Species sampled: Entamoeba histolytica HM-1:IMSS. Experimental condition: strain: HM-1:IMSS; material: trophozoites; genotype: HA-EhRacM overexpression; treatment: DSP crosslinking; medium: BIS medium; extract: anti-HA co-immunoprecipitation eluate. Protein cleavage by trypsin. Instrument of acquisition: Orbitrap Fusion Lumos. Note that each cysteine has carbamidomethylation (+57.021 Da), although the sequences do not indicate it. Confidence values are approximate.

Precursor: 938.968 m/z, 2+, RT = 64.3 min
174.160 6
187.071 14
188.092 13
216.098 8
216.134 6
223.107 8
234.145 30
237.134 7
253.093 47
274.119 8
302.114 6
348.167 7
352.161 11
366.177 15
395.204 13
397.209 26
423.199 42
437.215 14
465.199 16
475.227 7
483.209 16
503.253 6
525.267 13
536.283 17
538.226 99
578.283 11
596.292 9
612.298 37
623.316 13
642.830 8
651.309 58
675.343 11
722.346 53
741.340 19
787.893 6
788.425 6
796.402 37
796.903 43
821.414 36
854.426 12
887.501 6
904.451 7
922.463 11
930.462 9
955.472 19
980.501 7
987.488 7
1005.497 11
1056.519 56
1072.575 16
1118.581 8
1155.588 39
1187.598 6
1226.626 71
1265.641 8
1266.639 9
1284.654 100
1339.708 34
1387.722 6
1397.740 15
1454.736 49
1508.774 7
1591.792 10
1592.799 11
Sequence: DAVHDIAVTTLESQYSK
ID confidence: confident, 99%
Modifications: none | Calculated mass: 1875.9214 Da | Share of listed intensity explained: 76% | Bond coverage: 14 of 16 | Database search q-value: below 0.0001 | Species: Entamoeba histolytica | Precursor neutral mass: 1875.921 Da | Residues the ladder does not order: D1-A2, S16-K17
Fragment matches: [(538.226, "b5"), (1226.626, "y11"), (651.309, "b6"), (1056.519, "y9"), (722.346, "b7"), (1454.736, "y13"), (253.093, "int. HD"), (796.903, "y14^2 iso1"), (423.199, "b4"), (1155.588, "y10"), (796.402, "y14^2"), (612.298, "y5"), (821.414, "b8"), (1339.708, "y12"), (234.145, "y2"), (397.209, "y3"), (741.340, "y6"), (955.472, "y8"), (366.177, "int. HDI"), (187.071, "b2"), (437.215, "int. HDIA"), (395.204, "a4"), (623.316, "a6"), (525.267, "y4"), (854.426, "y7"), (352.161, "int. VHD"), (1592.799, "y14 iso1"), (1005.497, "b10-H2O"), (922.463, "b9"), (1591.792, "y14"), (930.462, "precursor-NH3^2"), (1266.639, "b12 iso1"), (1118.581, "b11-H2O"), (1265.641, "b12"), (216.098, "int. SQ"), (237.134, "int. VH"), (904.451, "b9-H2O"), (503.253, "b10-H2O^2"), (216.134, "y2-H2O"), (787.893, "y14-NH3^2")]